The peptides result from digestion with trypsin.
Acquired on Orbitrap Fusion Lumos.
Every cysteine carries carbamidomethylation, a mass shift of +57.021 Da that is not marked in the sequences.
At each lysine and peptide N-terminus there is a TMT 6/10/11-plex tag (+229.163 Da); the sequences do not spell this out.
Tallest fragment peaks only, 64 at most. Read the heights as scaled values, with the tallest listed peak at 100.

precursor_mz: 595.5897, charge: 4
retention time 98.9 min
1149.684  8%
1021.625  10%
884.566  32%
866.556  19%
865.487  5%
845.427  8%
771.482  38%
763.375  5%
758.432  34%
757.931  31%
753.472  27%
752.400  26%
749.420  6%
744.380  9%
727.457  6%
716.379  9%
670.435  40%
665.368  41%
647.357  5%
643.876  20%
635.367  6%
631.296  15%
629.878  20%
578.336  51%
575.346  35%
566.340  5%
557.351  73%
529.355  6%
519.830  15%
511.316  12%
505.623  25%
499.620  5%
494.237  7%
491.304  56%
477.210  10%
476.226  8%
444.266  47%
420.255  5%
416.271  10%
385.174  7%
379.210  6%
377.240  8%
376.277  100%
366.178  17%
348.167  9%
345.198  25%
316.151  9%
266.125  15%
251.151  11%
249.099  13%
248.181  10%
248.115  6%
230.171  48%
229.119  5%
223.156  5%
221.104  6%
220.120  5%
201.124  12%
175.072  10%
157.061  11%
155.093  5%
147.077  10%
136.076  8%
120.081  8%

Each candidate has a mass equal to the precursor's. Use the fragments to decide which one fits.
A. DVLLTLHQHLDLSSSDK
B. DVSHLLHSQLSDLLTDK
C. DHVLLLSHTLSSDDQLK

Option: A; peptide: DVLLTLHQHLDLSSSDK.

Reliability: confident
Assignments: 376.277 y1 | 491.304 y2 | 578.336 y3 | 665.368 y4 | 752.400 y5 | 865.487 y6 | 345.198 b1 | 444.266 b2 | 557.351 b3 | 670.435 b4 | 771.482 b5 | 884.566 b6 | 1021.625 b7 | 511.316 b7++ | 1149.684 b8 | 575.346 b8++ | 643.876 b9++ | 757.931 b11++ | 505.623 b11+++ | 647.357 y4-H2O | 753.472 b5-H2O | 866.556 b6-H2O | 566.340 b8-H2O++ | 635.367 b9-NH3++ | 749.420 b11-NH3++ | 416.271 a2 | 529.355 a3 | 147.077 internal-SS-CO | 157.061 internal-SS-H2O | 175.072 internal-SS | 201.124 internal-LS | 223.156 internal-LH-CO | 229.119 internal-LD | 251.151 internal-LH | 266.125 internal-HQ | 316.151 internal-DLS | 366.178 internal-HLD | 379.210 internal-LHQ | 494.237 internal-QHLD | 230.171 intact tag | 758.432 b11++ 13C